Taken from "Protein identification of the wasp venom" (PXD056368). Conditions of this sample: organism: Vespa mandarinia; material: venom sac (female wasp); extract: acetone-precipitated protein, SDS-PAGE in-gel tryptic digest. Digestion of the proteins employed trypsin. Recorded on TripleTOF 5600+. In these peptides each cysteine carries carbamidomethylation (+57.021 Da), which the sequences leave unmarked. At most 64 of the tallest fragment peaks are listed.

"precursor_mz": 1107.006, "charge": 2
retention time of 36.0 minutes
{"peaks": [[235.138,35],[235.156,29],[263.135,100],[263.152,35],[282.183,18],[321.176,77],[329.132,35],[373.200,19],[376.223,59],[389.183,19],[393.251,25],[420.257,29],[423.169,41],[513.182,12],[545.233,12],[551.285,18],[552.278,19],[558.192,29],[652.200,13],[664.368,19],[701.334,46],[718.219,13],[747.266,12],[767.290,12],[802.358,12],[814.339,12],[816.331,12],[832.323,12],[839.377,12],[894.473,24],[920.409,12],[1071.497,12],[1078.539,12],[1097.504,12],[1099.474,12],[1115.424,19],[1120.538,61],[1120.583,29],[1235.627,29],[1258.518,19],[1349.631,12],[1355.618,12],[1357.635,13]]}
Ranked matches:
- YVLCPACDNPETELMVSSK (90%)
Chemical formula: C93H149N23O33S3
Monoisotopic mass: 2211.9850 Da
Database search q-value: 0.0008
Order not fixed by the main ion series: Y1-V2, P5-C7, D8-N9, P10-E13, M15-V16, S17-K19
Marked peaks: 321.176 -> y3, 551.285 -> y5, 664.368 -> y6, 1120.538 -> y10, 1349.631 -> y12, 839.377 -> y15++, 263.135 -> b2, 376.223 -> b3